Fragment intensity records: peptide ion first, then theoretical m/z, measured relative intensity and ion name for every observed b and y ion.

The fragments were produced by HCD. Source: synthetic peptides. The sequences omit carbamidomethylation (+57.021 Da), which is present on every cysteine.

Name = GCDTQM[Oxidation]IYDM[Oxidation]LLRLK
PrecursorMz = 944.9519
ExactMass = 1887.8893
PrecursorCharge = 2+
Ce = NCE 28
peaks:
mz 1067.592 intens 100 y_8; mz 416.298 intens 66 y_3; mz 789.502 intens 56 y_6; mz 778.912 intens 52 y_12++; mz 1180.676 intens 46 y_9;
mz 904.528 intens 45 y_7; mz 434.134 intens 31 b_4; mz 1327.711 intens 30 y_10; mz 836.426 intens 30 y_13++; mz 709.228 intens 29 b_6;
mz 260.197 intens 28 y_2; mz 815.357 intens 26 b_13++; mz 1100.402 intens 26 b_9; mz 218.059 intens 25 b_2; mz 529.382 intens 24 y_4;
mz 822.312 intens 22 b_7; mz 333.086 intens 22 b_3; mz 562.193 intens 21 b_5; mz 147.113 intens 20 y_1; mz 642.466 intens 19 y_5;
mz 916.441 intens 17 y_14++; mz 1455.770 intens 14 y_11; mz 985.375 intens 13 b_8; mz 1629.707 intens 12 b_13; mz 1671.844 intens 9 y_13;
mz 728.389 intens 9 y_11++

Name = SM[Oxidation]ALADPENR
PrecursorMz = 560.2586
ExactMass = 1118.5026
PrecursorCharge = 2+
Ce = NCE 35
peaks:
mz 515.257 intens 100 y_4; mz 235.075 intens 37 b_2; mz 306.112 intens 34 b_3; mz 885.442 intens 29 y_8; mz 701.321 intens 19 y_6;
mz 814.405 intens 13 y_7; mz 289.162 intens 12 y_2; mz 630.284 intens 9 y_5; mz 175.119 intens 4 y_1; mz 702.313 intens 3 b_7;
mz 419.196 intens 3 b_4; mz 418.204 intens 1 y_3; mz 490.233 intens 1 b_5

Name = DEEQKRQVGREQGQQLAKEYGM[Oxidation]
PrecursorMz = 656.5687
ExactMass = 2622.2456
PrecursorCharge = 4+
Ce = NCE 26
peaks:
mz 599.626 intens 100 b_15+++; mz 714.313 intens 70 y_6; mz 898.935 intens 45 b_15++; mz 793.733 intens 43 y_20+++; mz 820.074 intens 42 b_21+++;
mz 166.053 intens 41 y_1; mz 637.321 intens 40 b_16+++; mz 556.940 intens 37 b_14+++; mz 827.397 intens 33 y_7; mz 834.906 intens 27 b_14++;
mz 223.075 intens 26 y_2; mz 746.712 intens 24 b_19+++; mz 801.067 intens 24 b_20+++; mz 245.077 intens 20 b_2; mz 661.000 intens 19 b_17+++;
mz 643.276 intens 18 y_5; mz 750.718 intens 17 y_19+++; mz 955.455 intens 15 y_8; mz 955.477 intens 15 b_16++; mz 805.883 intens 14 y_14++;
mz 665.334 intens 13 y_17+++; mz 990.996 intens 12 b_17++; mz 386.138 intens 11 y_3; mz 708.032 intens 9 y_18+++; mz 514.254 intens 7 b_13+++

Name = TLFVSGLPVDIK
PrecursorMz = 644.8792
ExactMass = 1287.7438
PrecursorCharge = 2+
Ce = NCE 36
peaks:
mz 215.139 intens 100 b_2; mz 571.345 intens 33 y_5; mz 147.113 intens 25 y_1; mz 828.483 intens 23 y_8; mz 260.197 intens 12 y_2;
mz 927.551 intens 11 y_9; mz 362.207 intens 10 b_3; mz 375.224 intens 8 y_3; mz 741.451 intens 7 y_7; mz 815.466 intens 7 b_8;
mz 1074.619 intens 4 y_10

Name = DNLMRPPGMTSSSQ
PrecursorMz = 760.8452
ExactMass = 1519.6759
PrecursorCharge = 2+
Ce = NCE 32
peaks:
mz 630.303 intens 100 b_5; mz 230.077 intens 82 b_2; mz 147.076 intens 70 y_1; mz 234.108 intens 65 y_2; mz 891.388 intens 64 y_9;
mz 1012.470 intens 34 b_9; mz 1047.489 intens 32 y_10; mz 343.161 intens 31 b_3; mz 1178.529 intens 28 y_11; mz 1287.582 intens 26 b_12;
mz 1374.614 intens 25 b_13; mz 1200.550 intens 24 b_11; mz 1113.518 intens 22 b_10; mz 321.140 intens 12 y_3; mz 881.430 intens 6 b_8;
mz 727.356 intens 5 b_6; mz 1291.613 intens 4 y_12; mz 408.173 intens 4 y_4; mz 646.310 intens 4 y_12++; mz 474.202 intens 3 b_4